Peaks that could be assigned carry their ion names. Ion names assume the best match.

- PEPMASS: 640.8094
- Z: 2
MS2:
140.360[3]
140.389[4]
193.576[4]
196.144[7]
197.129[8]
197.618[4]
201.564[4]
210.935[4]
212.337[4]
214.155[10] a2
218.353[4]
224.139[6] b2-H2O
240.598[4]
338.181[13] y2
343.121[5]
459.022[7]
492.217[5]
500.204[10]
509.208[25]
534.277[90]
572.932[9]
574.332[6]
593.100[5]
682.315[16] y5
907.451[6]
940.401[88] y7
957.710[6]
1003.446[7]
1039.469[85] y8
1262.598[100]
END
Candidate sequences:
1. QLVEESQEYR (good)
Modified residues: none | Monoisotopic mass: 1279.6044 Da | Precursor mass error: -0.2 ppm | Intensity explained: 40% | Bonds covered: 4 of 9 | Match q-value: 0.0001 | Residues whose order the peaks leave open: Q1-L2, S6-E8, Y9-R10

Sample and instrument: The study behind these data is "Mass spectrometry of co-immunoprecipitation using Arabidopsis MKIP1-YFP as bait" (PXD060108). Sample organism: Arabidopsis thaliana. Experimental condition: strain: Col-0; extract: anti-YFP co-immunoprecipitate. The protease here was trypsin. Instrument = Q Exactive. Processing: isotope clusters collapsed and converted to charge 1; other peaks left as measured.